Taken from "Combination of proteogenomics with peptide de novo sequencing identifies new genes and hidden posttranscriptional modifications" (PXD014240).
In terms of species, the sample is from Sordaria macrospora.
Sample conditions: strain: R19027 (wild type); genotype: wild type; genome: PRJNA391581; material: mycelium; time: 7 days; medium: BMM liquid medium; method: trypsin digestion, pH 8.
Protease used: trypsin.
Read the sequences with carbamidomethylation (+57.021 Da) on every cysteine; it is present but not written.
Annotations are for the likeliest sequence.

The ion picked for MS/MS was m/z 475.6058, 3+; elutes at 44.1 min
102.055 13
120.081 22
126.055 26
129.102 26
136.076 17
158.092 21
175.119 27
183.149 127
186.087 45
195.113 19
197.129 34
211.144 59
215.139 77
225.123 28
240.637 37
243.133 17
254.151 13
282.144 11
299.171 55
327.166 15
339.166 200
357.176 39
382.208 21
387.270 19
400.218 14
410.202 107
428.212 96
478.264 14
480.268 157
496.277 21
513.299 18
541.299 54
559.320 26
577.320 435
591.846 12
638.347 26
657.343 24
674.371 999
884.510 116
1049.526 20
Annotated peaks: a1+ at 102.055, y1-NH3+ at 158.092, y1+ at 175.119, internal-IP-CO at 183.149, internal-NA at 186.087, internal-PP at 195.113, internal-IP at 211.144, a2+ at 215.139, b2-H2O+ at 225.123, y4++ at 240.637, b2+ at 243.133, internal-LNA at 299.171, b3-H2O+ at 339.166, b3+ at 357.176, a4+ at 400.218, b4-H2O+ at 410.202, b4+ at 428.212, y4+ at 480.268, a5+ at 513.299, b5+ at 541.299, y5+ at 577.320, y11++ at 591.846, b6+ at 638.347, y6-NH3+ at 657.343, y6+ at 674.371, y8+ at 884.510
Candidate peptides:
  ELNAIPIPPPHAR 0.99
Precursor error: +1.4 ppm | Explained intensity: 91% | Cleavages seen: 9 of 12 | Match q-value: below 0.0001 | Source protein: HECT-type E3 ubiquitin transferase (SMACR_06263, A0A8S8ZDN5) | Location: 2684-2696 | Taxon: Sordaria macrospora | Neutral mass: 1423.796 Da | Residues whose order the peaks leave open: E1-L2, P10-A12